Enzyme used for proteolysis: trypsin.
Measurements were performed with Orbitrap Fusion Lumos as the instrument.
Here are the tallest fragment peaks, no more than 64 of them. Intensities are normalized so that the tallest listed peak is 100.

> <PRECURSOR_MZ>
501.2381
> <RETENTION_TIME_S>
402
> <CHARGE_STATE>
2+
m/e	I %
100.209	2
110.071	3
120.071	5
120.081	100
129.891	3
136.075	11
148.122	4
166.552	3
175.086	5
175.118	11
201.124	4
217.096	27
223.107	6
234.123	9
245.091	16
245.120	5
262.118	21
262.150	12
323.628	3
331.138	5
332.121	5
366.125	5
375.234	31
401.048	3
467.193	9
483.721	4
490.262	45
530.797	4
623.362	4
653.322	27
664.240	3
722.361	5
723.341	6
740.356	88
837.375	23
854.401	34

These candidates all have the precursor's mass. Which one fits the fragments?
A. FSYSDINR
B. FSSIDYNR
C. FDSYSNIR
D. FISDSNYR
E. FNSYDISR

Answer E: FNSYDISR. Matched b and y ions: 2 for A, 2 for B, 2 for C, 2 for D and 8 for E.

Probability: 99%
Marked peaks: immonium F = 120.081; immonium Y = 136.075; y1+ = 175.118; internal-IS = 201.124; a2+ = 234.123; b2-NH3+ = 245.091; b2+ = 262.118; y2+ = 262.150; b3-H2O+ = 331.138; b3-NH3+ = 332.121; y3+ = 375.234; y4+ = 490.262; y5+ = 653.322; y6+ = 740.356; y7-NH3+ = 837.375; y7+ = 854.401